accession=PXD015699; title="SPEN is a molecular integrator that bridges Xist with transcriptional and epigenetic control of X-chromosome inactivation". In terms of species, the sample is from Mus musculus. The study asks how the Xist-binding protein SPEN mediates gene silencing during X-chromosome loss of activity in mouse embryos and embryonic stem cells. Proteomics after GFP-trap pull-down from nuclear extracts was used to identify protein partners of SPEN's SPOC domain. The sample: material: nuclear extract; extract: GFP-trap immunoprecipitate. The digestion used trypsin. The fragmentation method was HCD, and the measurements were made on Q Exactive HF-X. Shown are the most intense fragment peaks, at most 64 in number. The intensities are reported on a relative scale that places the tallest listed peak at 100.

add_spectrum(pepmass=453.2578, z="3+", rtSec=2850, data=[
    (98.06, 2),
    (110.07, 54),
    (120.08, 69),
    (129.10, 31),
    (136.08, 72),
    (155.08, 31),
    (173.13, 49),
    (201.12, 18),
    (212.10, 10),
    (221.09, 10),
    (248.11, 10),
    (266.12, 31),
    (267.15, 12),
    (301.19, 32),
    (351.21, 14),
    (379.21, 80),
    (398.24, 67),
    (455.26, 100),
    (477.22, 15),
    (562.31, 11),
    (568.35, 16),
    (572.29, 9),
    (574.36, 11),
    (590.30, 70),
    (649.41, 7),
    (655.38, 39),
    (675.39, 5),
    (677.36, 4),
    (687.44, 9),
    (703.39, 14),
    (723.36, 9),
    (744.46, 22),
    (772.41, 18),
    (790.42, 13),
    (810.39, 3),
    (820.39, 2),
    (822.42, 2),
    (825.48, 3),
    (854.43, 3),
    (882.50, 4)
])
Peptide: HGAIPGGLSIGPPGK (high, 99%)
Modified residues: none | Theoretical neutral mass: 1356.7514 Da | Precursor error: +0.1 ppm | Taxon: Mus musculus | Residues the ladder does not order: H1-A3, P13-K15
Fragment matches:
immonium H: 110.07
y1-H2O: 129.10
internal PG: 155.08
internal LS-CO: 173.13
internal LS: 201.12
internal PGG: 212.10
b3-H2O: 248.11
b3: 266.12
y3: 301.19
a4: 351.21
b4: 379.21
y4: 398.24
y5: 455.26
a7: 562.31
y6: 568.35
b7-H2O: 572.29
b7: 590.30
y7: 655.38
a8: 675.39
b8: 703.39
b9-H2O: 772.41
b9: 790.42
y9: 825.48
y10: 882.50